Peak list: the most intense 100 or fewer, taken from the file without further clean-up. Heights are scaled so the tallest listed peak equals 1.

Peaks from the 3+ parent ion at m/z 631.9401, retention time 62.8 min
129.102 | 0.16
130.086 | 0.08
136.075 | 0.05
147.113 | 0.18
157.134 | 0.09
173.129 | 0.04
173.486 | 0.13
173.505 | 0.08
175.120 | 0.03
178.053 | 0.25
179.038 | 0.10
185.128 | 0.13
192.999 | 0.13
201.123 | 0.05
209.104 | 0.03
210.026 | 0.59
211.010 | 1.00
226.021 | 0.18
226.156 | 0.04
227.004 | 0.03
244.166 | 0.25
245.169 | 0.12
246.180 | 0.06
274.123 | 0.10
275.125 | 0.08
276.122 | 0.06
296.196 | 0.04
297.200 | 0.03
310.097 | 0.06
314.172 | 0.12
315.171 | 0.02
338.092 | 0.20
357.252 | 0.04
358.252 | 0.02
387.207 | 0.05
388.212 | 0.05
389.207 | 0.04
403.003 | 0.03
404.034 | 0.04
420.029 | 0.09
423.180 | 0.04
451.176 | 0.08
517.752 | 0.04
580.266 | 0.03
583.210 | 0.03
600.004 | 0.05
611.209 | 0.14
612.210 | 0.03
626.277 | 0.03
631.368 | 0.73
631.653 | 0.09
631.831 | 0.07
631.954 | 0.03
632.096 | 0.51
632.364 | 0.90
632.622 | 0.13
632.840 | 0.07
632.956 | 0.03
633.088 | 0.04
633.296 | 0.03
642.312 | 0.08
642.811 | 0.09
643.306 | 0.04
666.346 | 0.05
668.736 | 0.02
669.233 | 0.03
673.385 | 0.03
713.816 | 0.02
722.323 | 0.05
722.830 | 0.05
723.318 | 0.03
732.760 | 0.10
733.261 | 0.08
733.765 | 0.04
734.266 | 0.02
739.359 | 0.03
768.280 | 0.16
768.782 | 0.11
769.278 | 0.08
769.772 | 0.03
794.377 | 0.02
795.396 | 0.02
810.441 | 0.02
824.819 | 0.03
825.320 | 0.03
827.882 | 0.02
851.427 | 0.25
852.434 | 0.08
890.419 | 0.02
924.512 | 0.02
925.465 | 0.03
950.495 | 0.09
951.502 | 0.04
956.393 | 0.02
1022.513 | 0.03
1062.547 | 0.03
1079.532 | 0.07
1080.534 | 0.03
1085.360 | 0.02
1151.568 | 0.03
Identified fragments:
y1 +K	147.113
y2 +V	246.180
y6	673.385
y7 +H	810.441
y11++	642.312
y12++ +C[+57.0215]	722.323
b3 +C[+39.9949]GH	338.092
b4 +L	451.176
b5 +C[+57.0215]	611.209
b11++	668.736
b12++ +Q	732.760
b13++ +A	768.280
b14++ +L	824.819
y1-H2O	129.102
y1-NH3	130.086
y12-NH3++	713.816
a3	310.097
a4	423.180
a5	583.210
precursor-NH3+++	626.277
b5 isotope	612.210
y11++ isotope	642.811
b11++ isotope	669.233
y12++ isotope	722.830
b12++ isotope	733.261
b12++ 2nd isotope	733.765
b12++ 3rd isotope	734.266
b13++ isotope	768.782
b13++ 2nd isotope	769.278
b14++ isotope	825.320
What it could be:
1) C[+39.9949]GHLC[+57.0215]PESC[+57.0215]HDQALVK, probability 70%
Measured neutral mass: 1892.798 Da

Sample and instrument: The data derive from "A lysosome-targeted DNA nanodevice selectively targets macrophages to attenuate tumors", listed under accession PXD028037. The biological source of the sample is Mus musculus. Digested with trypsin. Spectra were acquired by HCD fragmentation; the instrument was Orbitrap Fusion Lumos.